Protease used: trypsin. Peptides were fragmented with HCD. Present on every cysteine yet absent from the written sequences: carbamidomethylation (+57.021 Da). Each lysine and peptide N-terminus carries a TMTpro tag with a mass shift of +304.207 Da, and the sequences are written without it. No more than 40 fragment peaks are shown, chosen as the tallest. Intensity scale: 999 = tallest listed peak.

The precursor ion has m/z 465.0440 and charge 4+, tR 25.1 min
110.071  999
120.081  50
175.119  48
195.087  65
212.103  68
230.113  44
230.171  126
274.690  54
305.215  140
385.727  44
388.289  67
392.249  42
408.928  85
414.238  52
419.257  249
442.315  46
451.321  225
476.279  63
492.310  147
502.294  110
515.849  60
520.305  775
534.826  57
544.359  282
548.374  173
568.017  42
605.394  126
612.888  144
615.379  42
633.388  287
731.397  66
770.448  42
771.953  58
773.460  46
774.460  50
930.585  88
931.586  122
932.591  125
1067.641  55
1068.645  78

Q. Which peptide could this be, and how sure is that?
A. NTIHGFKK
Confidence: 99%

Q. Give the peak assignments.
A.
| m/z | ion |
|---|---|
| 451.321 | y1 |
| 442.315 | y2^2 |
| 515.849 | y3^2 |
| 544.359 | y4^2 |
| 612.888 | y5^2 |
| 408.928 | y5^3 |
| 419.257 | b1 |
| 520.305 | b2 |
| 633.388 | b3 |
| 770.448 | b4 |
| 385.727 | b4^2 |
| 414.238 | b5^2 |
| 502.294 | b2-H2O |
| 615.379 | b3-H2O |
| 492.310 | a2 |
| 605.394 | a3 |
| 195.087 | internal HG |
| 774.460 | internal HGFK |
| 110.071 | immonium H |
| 120.081 | immonium F |
| 305.215 | whole tag |

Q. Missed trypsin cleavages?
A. 1 (after K7).

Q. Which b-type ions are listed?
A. b1, b2, b3, b4 and b5.

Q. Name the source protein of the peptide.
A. Heat shock 70 kDa protein 4L (HSPA4L, O95757), residues 62 to 69.

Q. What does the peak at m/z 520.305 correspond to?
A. Ion: b2. m/z: 520.305. Corresponds to the first 2 residues (NT), charge 1+.